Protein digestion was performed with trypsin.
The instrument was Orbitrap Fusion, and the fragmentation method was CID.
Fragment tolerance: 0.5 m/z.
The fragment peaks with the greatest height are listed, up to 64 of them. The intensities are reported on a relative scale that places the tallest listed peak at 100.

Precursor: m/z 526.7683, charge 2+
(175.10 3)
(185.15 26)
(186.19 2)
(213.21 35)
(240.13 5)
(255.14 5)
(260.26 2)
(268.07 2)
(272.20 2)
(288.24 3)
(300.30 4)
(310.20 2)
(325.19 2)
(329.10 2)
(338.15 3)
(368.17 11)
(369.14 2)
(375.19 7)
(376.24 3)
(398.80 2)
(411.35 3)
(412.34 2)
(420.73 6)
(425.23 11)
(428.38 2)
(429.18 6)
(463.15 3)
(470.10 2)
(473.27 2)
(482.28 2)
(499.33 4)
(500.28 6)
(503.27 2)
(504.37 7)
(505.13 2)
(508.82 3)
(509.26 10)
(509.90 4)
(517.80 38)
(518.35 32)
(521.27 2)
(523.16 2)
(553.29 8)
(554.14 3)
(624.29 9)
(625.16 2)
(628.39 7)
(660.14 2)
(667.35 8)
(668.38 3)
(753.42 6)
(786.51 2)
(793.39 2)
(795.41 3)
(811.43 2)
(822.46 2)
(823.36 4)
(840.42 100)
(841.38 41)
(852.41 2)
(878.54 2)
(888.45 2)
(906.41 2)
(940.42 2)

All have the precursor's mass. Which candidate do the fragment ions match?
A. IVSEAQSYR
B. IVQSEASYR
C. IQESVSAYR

Answer: A
b and y ion matches: 15 for A, 11 for B and 5 for C.

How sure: high
Ion assignments:
- y7, 840.42
- y7 iso1, 841.38
- p-H2O++, 517.80
- b2, 213.21
- a2, 185.15
- y3, 425.23
- y6-H2O++, 368.17
- y5, 624.29
- y4, 553.29
- b6, 628.39
- y7++, 420.73
- b4, 429.18
- b5, 500.28
- y6, 753.42
- b3, 300.30
- y7-NH3, 823.36
- y1, 175.10
- y2, 338.15
- y4 iso1, 554.14
- a3, 272.20
- b5-H2O, 482.28
- b8, 878.54
- y7-H2O, 822.46
- y5 iso1, 625.16